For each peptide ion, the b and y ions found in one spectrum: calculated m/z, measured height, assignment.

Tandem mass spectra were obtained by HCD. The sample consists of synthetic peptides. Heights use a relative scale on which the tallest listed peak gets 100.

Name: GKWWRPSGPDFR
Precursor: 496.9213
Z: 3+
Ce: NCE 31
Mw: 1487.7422
moz: [175.119,186.124,322.187,357.695,372.203,388.190,466.241,478.248,559.281,584.288,591.289,652.320,678.321,775.373]
RelativeIntensity: [3,19,65,1,6,1,5,3,32,5,1,100,1,10]
ann: ["y1","b2","y2","b5(2+)","b3","y7(2+)","y8(2+)","b8(2+)","y9(2+)","b10(2+)","y5","y10(2+)","y6","y7"]

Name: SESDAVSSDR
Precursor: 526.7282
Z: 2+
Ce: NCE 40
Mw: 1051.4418
moz: [175.119,217.082,290.146,304.114,377.178,464.210,563.278,634.315,749.342,836.374]
RelativeIntensity: [87,83,4,6,6,99,66,79,31,100]
ann: ["y1","b2","y2","b3","y3","y4","y5","y6","y7","y8"]

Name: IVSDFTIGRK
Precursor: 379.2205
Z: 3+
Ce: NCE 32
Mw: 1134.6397
moz: [147.113,213.160,287.687,360.235,361.221,415.219,418.735,462.251,473.319,574.367,721.436,836.462,923.495]
RelativeIntensity: [4,12,7,56,30,3,8,33,71,100,57,28,35]
ann: ["y1","b2","y5(2+)","y3","y6(2+)","b4","y7(2+)","y8(2+)","y4","y5","y6","y7","y8"]

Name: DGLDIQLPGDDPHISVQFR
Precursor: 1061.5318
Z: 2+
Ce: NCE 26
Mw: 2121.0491
moz: [175.119,286.140,322.187,401.167,450.246,514.251,549.314,636.346,642.309,684.339,740.881,749.430,755.393,804.910,861.452,918.966,983.542,1004.018,1024.495,1098.569,1139.521,1270.617,1367.670,1373.633,1480.754,1486.717,1608.813]
RelativeIntensity: [3,5,2,19,8,15,3,24,31,12,11,5,59,7,17,5,66,13,3,10,11,5,100,1,12,7,6]
ann: ["y1","b3","y2","b4","y3","b5","y4","y5","b6","y12(2+)","y13(2+)","y6","b7","y14(2+)","y15(2+)","y16(2+)","y8","y18(2+)","b10","y9","b11","y11","y12","b13","y13","b14","y14"]

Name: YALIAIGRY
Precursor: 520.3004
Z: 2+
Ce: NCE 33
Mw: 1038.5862
moz: [182.081,235.108,338.182,348.192,395.204,461.276,508.288,532.313,579.325,692.409,805.493,858.520,876.530]
RelativeIntensity: [10,64,1,29,13,1,23,1,100,59,41,3,17]
ann: ["y1","b2","y2","b3","y3","b4","y4","b5","y5","y6","y7","b8","y8"]

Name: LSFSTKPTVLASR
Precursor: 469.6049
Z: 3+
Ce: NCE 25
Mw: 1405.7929
moz: [175.119,201.123,223.640,262.151,333.188,372.224,436.272,446.272,486.795,530.311,545.341,603.846,646.388,647.362,743.441,761.419,862.467,871.536,961.535]
RelativeIntensity: [1,22,4,3,11,3,5,13,6,33,3,100,2,84,33,2,1,1,3]
ann: ["y1","b2","y4(2+)","y2","y3","y7(2+)","y8(2+)","y4","y9(2+)","y10(2+)","y5","y11(2+)","y6","y12(2+)","y7","b7","b8","y8","b9"]

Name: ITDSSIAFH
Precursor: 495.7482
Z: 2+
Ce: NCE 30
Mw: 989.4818
moz: [156.077,215.139,303.145,374.182,487.266,574.298,661.330,776.357,877.405]
RelativeIntensity: [45,63,48,37,24,18,25,100,82]
ann: ["y1","b2","y2","y3","y4","y5","y6","y7","y8"]

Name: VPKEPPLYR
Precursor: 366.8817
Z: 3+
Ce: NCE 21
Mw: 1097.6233
moz: [175.119,197.128,274.663,276.163,323.190,324.689,338.182,451.266,451.758,454.266,500.285,548.319,551.319,645.372,774.414,902.509]
RelativeIntensity: [2,1,2,5,7,5,17,16,10,5,100,14,5,28,17,2]
ann: ["y1","b2","y4(2+)","b5(2+)","y5(2+)","b6(2+)","y2","y3","y7(2+)","b4","y8(2+)","y4","b5","y5","y6","y7"]

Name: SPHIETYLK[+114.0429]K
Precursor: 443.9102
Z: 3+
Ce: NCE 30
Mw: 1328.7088
moz: [147.113,185.092,218.121,251.671,282.642,322.151,333.166,389.251,414.698,435.235,502.335,564.278,573.319,621.846,766.446,828.389,895.488,941.473,1008.572]
RelativeIntensity: [24,26,2,5,13,37,9,100,1,22,93,38,13,6,8,15,6,4,3]
ann: ["y1","b2","b4(2+)","y3(2+)","b5(2+)","b3","b6(2+)","y2","b7(2+)","b4","y3","b5","y8(2+)","y9(2+)","y5","b7","y6","b8","y7"]

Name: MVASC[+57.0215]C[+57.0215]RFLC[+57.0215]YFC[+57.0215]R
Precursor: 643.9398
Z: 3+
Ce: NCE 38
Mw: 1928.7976
moz: [175.119,231.116,302.153,335.150,482.218,611.286,645.281,691.302,771.317,805.312,814.833,850.352,878.350,899.886,918.396,1065.464]
RelativeIntensity: [35,24,4,6,10,6,14,10,12,28,29,100,1,26,13,19]
ann: ["y1","b2","b3","y2","y3","y8(2+)","y4","y9(2+)","y10(2+)","y5","y11(2+)","y12(2+)","b13(2+)","y13(2+)","y6","y7"]

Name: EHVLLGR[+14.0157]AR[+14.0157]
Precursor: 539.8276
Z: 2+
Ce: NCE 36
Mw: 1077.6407
moz: [189.135,260.172,267.109,366.177,406.777,475.306,479.261,487.310,592.345,600.394,713.478,812.547,890.521]
RelativeIntensity: [34,4,100,61,8,49,11,9,3,11,18,17,2]
ann: ["y1","y2","b2","b3","y7(2+)","y8(2+)","b4","y4","b5","y5","y6","y7","b8"]

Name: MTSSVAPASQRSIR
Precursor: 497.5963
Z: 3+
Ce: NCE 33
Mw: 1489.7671
moz: [175.119,233.095,288.203,375.235,457.762,493.281,542.815,586.331,629.847,680.371,914.517]
RelativeIntensity: [7,10,2,1,22,34,17,27,100,40,3]
ann: ["y1","b2","y2","y3","y8(2+)","y9(2+)","y10(2+)","y11(2+)","y12(2+)","y13(2+)","y8"]

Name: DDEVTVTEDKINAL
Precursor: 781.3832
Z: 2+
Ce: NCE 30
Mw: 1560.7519
moz: [132.102,203.139,231.061,360.104,459.172,558.361,560.220,673.388,715.836,802.430,903.478,1002.547,1103.594,1245.584,1359.627]
RelativeIntensity: [12,11,45,100,20,4,14,14,9,12,38,12,28,7,4]
ann: ["y1","y2","b2","b3","b4","y5","b5","y6","b13(2+)","y7","y8","y9","y10","b11","b12"]